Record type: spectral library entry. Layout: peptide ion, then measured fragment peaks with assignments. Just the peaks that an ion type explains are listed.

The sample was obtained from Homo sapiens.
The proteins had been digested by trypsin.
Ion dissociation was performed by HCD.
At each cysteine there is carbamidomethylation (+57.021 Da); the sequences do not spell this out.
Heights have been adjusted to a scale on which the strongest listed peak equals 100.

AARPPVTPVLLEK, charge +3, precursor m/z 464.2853
129.1028  12 "y1-H2O"
147.1127  9 "y1"
198.6215  9 "b4++"
247.1480  28 "b5++"
258.1453  12 "y2-H2O"
276.1559  9 "y2"
298.1745  6 "PVT internal"
299.1827  47 "b3"
310.2123  37 "PVL internal"
347.2038  13 "b7++"
349.7246  44 "y6++"
389.2393  26 "y3"
396.2357  35 "b4"
450.2833  12 "RPPV internal"
502.3247  53 "y4"
564.3643  54 "a6"
592.3573  100 "b6"
601.3961  20 "y5"
675.3907  21 "b7-H2O"
693.4089  27 "b7"
698.4454  95 "y6"
799.4932  11 "y7"
Posterior probability: 99%

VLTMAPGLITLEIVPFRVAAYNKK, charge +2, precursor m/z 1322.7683
185.1651  10 "a2"
213.1601  17 "b2"
233.0959  15 "TM internal"
268.1661  19 "PGL internal"
275.2085  11 "y2"
296.1977  25 "b3-H2O"
304.1331  23 "TMA internal"
314.2081  46 "b3"
381.2502  16 "PGLI internal"
385.2445  9 "GLIT internal"
389.2560  14 "y3"
427.2386  17 "b4-H2O"
482.3014  8 "PGLIT internal"
488.2917  15 "a5"
498.2747  22 "b5-H2O"
516.2867  27 "b5"
552.3158  12 "y4"
623.3530  12 "y5"
765.4356  11 "b8-H2O"
783.4489  16 "b8"
1056.6252  13 "y19-NH3++"
1065.1322  100 "y19++"
1100.6509  23 "y20++"
1166.1716  9 "y21++"
1193.6827  73 "y10"
1216.6979  16 "y22++"
1292.7518  32 "y11"
1314.2694  33 "parent-NH3++"
1405.8428  23 "y12"
1534.8816  26 "y13"
1647.9739  15 "y14"
1862.0984  22 "y16"
2129.2444  66 "y19"
Posterior probability: 99%

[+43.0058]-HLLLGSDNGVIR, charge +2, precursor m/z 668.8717
110.0716  72 "imm(H)"
153.0771  42 "a1"
175.1190  53 "y1"
181.0718  94 "b1"
294.1554  100 "b2"
407.2386  26 "b3"
558.3346  53 "y5"
760.3860  7 "y7"
817.4144  79 "y8"
930.4995  74 "y9"
1043.5835  63 "y10"
Posterior probability: 99%

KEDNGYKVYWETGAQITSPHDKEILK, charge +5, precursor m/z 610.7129
129.0665  10 "GA internal"
129.1029  29 "y1-H2O"
130.0865  10 "y1-NH3"
136.0759  20 "imm(Y)"
147.1136  19 "y1"
159.0768  12 "TG internal"
159.0919  30 "imm(W)"
200.1029  12 "AQ internal"
257.1242  12 "GAQ internal"
260.1966  16 "y2"
350.1479  16 "YW internal"
428.5414  5 "b10+++"
441.7560  15 "y7++"
490.2847  52 "y8++"
533.8009  21 "y9++"
549.2714  29 "b9++"
584.3232  100 "y10++"
628.3080  15 "b16+++"
630.4185  12 "y5"
640.8654  89 "y11++"
642.2969  31 "b10++"
695.8921  22 "y12-H2O++"
696.3851  49 "y12-NH3++"
704.8947  44 "y12++"
706.8222  20 "b11++"
707.3120  26 "b6"
720.3661  9 "PHDKEI internal"
740.4069  14 "y13++"
745.4418  11 "y6"
757.3552  13 "b12++"
768.9243  42 "y14++"
776.8538  6 "b13-H2O++"
785.8615  25 "b13++"
819.4445  28 "y15++"
821.3857  13 "b14++"
885.4236  9 "b15++"
979.5576  25 "y8"
1066.5850  9 "y9"
1167.6309  16 "y10"
Posterior probability: 99%